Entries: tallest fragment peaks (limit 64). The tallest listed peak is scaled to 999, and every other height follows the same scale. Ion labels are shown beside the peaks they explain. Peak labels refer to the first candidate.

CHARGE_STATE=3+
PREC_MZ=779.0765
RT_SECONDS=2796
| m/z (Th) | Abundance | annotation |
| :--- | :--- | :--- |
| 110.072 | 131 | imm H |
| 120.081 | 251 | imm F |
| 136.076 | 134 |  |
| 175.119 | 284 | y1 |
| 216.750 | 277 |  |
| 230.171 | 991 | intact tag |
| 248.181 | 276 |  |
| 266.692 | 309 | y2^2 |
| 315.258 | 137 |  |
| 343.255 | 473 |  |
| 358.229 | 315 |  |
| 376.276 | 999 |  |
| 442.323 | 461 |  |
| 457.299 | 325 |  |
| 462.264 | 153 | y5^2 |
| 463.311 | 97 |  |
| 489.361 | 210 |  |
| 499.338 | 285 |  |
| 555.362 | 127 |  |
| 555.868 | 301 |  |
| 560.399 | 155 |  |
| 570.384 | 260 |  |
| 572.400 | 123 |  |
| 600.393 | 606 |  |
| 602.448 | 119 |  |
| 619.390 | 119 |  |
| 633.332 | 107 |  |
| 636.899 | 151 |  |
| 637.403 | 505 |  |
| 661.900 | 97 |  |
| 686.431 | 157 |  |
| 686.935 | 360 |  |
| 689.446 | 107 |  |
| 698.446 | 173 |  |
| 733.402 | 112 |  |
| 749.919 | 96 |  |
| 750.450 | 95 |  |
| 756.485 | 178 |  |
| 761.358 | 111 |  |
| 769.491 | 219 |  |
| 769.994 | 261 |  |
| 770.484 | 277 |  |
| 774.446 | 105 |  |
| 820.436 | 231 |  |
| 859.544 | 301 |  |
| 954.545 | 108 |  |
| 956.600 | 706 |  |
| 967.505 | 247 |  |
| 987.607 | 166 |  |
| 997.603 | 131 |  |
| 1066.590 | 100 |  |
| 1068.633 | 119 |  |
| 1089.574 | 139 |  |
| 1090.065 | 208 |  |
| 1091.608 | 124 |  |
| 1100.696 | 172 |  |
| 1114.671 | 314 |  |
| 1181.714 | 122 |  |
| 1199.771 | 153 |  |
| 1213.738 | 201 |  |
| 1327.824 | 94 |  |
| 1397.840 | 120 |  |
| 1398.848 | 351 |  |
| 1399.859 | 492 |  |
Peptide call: (tmt)-DHENIQAFLDEFDK(tmt)R (60%)
Observed mass: 2334.208 Da
Apparently also in the isolation window: (tmt)-LVGTPGAELLK(tmt) (2+, m/z 778.50): y1 376.28, b2 442.32, y2 489.36, b4 600.39, y3 602.45, y6 859.54, b8 954.55, y7 956.60, y9 1114.67, y10 1213.74

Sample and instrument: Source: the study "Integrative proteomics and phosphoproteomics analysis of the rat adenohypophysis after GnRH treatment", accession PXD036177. Species: Rattus norvegicus. Sample details: material: adenohypophysis; multiplexed conditions: negative control and GnRH (gonadorelin) treated. Digestion protease: trypsin. For these measurements the instrument was Q Exactive HF and fragmentation was done by HCD.